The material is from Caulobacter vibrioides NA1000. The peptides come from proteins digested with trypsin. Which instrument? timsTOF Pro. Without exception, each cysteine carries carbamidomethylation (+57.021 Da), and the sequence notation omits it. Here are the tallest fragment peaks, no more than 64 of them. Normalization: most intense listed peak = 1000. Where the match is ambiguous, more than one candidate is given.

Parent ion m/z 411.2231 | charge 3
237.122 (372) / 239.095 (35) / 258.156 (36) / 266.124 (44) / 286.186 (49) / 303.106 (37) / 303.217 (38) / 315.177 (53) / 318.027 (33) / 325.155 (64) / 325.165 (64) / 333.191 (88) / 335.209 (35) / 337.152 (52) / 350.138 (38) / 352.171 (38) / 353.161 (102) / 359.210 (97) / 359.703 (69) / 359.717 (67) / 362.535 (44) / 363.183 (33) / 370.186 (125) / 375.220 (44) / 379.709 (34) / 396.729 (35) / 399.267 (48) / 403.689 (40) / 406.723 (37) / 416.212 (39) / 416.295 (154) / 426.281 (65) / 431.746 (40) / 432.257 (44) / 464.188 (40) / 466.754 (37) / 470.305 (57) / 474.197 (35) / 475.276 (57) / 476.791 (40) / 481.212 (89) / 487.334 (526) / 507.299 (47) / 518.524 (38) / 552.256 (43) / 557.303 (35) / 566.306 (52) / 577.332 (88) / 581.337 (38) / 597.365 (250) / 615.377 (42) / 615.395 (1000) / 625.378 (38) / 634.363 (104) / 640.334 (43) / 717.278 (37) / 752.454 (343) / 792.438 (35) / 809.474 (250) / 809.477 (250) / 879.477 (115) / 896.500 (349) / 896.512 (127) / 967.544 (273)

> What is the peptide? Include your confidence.
TYASGHQALKR
Estimated confidence: 99%
Other candidates: none found

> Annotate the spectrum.
y2 = 303.217, y3 = 416.295, y4 = 487.334, y5 = 615.395, y6 = 752.454, y7 = 809.474, y8 = 896.512, y9 = 967.544, y2-NH3 = 286.186, y3-NH3 = 399.267, y4-NH3 = 470.305, y7-NH3 = 792.438, y7-NH3^2 = 396.729, y8-NH3 = 879.477, y9-H2O^2 = 475.276, y10-NH3^2 = 557.303, a2 = 237.122, int(HQ) = 266.124

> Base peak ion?
Peak m/z 615.395 -> y5: the last 5 residues (QALKR), charge 1+.

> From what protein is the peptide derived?
ABC transporter ATP-binding protein (CCNA_03483, A0A0H3CCD9), residues 19 to 29.